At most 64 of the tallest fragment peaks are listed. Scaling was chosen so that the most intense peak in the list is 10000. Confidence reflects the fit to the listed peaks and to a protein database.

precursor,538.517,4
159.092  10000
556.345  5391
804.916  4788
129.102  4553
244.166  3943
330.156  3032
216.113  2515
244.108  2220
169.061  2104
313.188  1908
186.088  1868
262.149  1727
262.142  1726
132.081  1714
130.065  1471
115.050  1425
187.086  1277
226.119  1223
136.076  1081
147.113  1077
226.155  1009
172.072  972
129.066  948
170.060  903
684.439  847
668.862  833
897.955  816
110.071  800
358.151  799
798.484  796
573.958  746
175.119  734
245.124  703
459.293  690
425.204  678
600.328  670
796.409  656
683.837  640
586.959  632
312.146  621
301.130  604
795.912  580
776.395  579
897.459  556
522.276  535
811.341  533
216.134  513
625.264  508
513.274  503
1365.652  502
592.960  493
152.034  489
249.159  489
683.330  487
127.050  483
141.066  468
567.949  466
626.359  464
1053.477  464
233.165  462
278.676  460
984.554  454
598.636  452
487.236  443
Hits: {"GGGWGQGGGTHSQWNKPSKPK": "confident"}
Mods: none
Formula: C94H139N31O28
Calculated mass: 2150.0406 Da
Intensity explained: 67%
Cleavages seen: 13 of 20
Taxon: Homo sapiens
Order taken from the database: G5-Q6, G7-T10, S12-Q13, S18-K19
Annotation: [(110.071, "Imm-H"), (115.050, "b2"), (129.102, "y1-18"), (147.113, "y1"), (159.092, "Imm-W"), (172.072, "b3"), (186.088, "internal GQ"), (216.113, "internal GW-28"), (216.134, "internal SK"), (226.155, "y2-18"), (244.108, "internal GW"), (244.166, "y2"), (278.676, "y5^2"), (301.130, "internal WN"), (313.188, "internal KPS"), (330.156, "a4"), (358.151, "b4"), (459.293, "y4"), (556.345, "y5"), (598.636, "y17^3"), (600.328, "y10^2"), (668.862, "y11^2"), (684.439, "y6"), (795.912, "y15-18^2"), (796.409, "y15-17^2"), (798.484, "y7"), (804.916, "y15^2"), (897.459, "y17^2"), (897.955, "y17^2 iso1"), (984.554, "y8")]

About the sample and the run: Taxonomy: Homo sapiens. Sample details: clinical group: histologically normal; time: adult; material: frontal cortex; extract: basic reversed-phase peptide fractionation; method: basic reversed-phase fractionation, LTQ Orbitrap Elite; fraction: 06. Fragmentation = HCD.